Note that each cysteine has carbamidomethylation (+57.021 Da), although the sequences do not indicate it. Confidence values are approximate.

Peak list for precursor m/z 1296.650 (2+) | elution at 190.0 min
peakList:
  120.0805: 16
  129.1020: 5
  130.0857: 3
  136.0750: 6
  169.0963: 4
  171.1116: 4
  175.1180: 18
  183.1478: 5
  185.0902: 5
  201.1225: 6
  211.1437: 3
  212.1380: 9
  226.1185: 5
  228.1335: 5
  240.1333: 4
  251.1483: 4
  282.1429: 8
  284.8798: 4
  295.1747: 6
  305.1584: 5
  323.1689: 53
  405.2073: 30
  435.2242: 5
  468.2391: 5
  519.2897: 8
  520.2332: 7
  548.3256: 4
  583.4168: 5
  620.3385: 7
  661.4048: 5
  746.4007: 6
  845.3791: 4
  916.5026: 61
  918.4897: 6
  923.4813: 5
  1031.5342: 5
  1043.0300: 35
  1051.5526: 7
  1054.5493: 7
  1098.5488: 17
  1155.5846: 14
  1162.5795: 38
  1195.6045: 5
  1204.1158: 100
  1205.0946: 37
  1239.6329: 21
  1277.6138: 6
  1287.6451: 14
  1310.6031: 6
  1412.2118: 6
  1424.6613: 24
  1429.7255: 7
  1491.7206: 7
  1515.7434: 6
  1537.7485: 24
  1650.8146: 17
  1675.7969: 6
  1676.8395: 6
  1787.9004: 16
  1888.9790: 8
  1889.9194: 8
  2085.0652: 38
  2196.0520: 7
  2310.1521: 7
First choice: [Carbamyl]-AAPPQPVTHLIFDMDGLLLDTER
Certainty: secure, 99%
Modified residues: carbamylation on the N-terminus
Elemental formula: C115H182N30O36S
Cleavages seen: 16 of 22
Source protein: Pseudouridine-5'-phosphatase (PUDP, Q08623)
Residues: 2-24
Species: Homo sapiens
Peak identities: 120.08: immonium F; 169.10: internal-AP; 171.11: internal-GL; 175.12: y1; 201.12: internal-VT; 226.12: internal-PQ; 251.15: internal-HL; 323.17: internal-PPQ; 405.21: y3; 519.29: internal-PPQPV; 520.23: y4; 620.34: internal-PPQPVT; 661.40: internal-PVTHLI; 746.40: y6; 916.50: y8; 1031.53: y9; 1043.03: y18++; 1098.55: y19-NH3++; 1155.58: y20++; 1162.58: y10; 1195.60: y21-NH3++; 1204.12: y21++; 1239.63: y22++; 1277.61: y11; 1287.65: parent-H2O++; 1424.66: y12; 1537.75: y13; 1650.81: y14; 1787.90: y15; 2085.07: y18; 2310.15: y20

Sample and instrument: The biological source of the sample is Homo sapiens. Enzyme: trypsin. How were the ions fragmented? By HCD.